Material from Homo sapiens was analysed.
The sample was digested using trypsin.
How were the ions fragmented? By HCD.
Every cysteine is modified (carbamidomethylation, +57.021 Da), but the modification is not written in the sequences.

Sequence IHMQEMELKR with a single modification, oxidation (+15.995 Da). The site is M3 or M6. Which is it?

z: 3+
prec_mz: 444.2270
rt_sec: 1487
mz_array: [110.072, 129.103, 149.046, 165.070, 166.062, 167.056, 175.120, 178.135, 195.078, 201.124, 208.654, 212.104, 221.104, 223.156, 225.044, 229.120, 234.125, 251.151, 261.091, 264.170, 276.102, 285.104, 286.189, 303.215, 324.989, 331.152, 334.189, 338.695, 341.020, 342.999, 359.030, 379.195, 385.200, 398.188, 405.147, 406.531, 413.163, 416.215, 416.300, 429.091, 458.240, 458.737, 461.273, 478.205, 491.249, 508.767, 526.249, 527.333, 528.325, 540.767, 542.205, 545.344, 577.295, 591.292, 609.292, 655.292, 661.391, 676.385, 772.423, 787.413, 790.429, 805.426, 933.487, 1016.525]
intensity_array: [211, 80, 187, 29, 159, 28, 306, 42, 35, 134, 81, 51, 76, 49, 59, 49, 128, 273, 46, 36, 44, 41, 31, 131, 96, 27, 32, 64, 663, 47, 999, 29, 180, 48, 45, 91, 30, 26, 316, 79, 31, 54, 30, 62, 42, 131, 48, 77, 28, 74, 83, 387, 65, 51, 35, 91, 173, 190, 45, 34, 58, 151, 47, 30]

The site is M3, and the peptide is written IHM(+15.99)QEMELKR. It is M3, and not M6, that fits b(5) at 655.292, y(5) at 676.385 and y(6) at 805.426.

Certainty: confident
Fragment matches:
m/z 545.34: y(4)
m/z 416.30: y(3)
m/z 175.12: y(1)
m/z 251.15: b(2)
m/z 110.07: H immonium
m/z 676.39: y(5)
m/z 805.43: y(6)
m/z 508.77: y(8)-CH4SO++
m/z 303.22: y(2)
m/z 406.53: y(9)+++
m/z 655.29: b(5)
m/z 542.21: internal HM(+15.99)QE
m/z 208.65: y(3)++
m/z 527.33: y(4)-H2O
m/z 540.77: y(8)++
m/z 577.30: y(9)-CH4SO++
m/z 338.70: y(5)++
m/z 458.74: y(7)-NH3++
m/z 591.29: b(5)-CH4SO
m/z 223.16: a(2)
m/z 398.19: b(3)
m/z 526.25: b(4)
m/z 933.49: y(7)
m/z 405.15: internal M(+15.99)QE
m/z 264.17: y(4)-H2O++
m/z 609.29: y(9)++
m/z 787.41: y(6)-H2O
m/z 334.19: b(3)-CH4SO
m/z 458.24: y(7)-H2O++
m/z 286.19: y(2)-NH3
m/z 413.16: internal HM(+15.99)Q
m/z 1016.53: y(8)-CH4SO